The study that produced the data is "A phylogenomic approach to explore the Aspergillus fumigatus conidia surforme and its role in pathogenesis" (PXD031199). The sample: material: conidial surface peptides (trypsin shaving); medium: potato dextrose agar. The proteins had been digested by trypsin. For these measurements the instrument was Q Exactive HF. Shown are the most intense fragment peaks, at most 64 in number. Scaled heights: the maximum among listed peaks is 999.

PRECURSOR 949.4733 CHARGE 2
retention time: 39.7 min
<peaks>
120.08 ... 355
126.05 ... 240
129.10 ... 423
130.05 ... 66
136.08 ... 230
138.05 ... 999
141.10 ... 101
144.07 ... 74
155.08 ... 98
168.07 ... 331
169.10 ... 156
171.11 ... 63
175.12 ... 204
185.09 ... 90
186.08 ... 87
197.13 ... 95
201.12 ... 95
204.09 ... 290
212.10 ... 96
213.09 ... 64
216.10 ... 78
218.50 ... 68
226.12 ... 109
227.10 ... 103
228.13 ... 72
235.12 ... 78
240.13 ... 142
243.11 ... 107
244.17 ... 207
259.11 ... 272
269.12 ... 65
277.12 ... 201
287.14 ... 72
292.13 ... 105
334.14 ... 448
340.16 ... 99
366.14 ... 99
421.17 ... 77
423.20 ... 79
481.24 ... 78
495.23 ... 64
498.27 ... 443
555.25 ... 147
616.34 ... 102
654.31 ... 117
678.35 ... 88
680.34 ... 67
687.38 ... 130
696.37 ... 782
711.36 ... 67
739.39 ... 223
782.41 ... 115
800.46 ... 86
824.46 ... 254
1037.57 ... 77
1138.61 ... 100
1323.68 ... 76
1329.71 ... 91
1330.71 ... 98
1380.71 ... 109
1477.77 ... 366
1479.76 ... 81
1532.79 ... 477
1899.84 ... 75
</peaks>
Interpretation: [Acetyl]-SFGSPGGGATNVKPTPPER [secure]
Mods: acetylation on the N-terminus
Molecular formula: C82H128N24O28
Precursor error: -0.5 ppm
Bonds covered: 11 of 18
Residues the ladder does not order: G6-A9, N11-V12, P14-T15, P16-E18
Fragment assignments: 120.08: imm(F), 130.05: b(1), 175.12: y(1), 212.10: PGG internal, 243.11: GGGA internal, 259.11: b(2)-18, 269.12: PGGG internal, 277.12: b(2), 287.14: y(2)-17, 292.13: FGS internal, 334.14: b(3), 340.16: PGGGA internal, 421.17: b(4), 481.24: y(4)-17, 498.27: y(4), 678.35: y(6)-18, 696.37: y(6), 739.39: y(15)^2+, 824.46: y(7), 1037.57: y(9), 1138.61: y(10), 1380.71: y(14), 1477.77: y(15)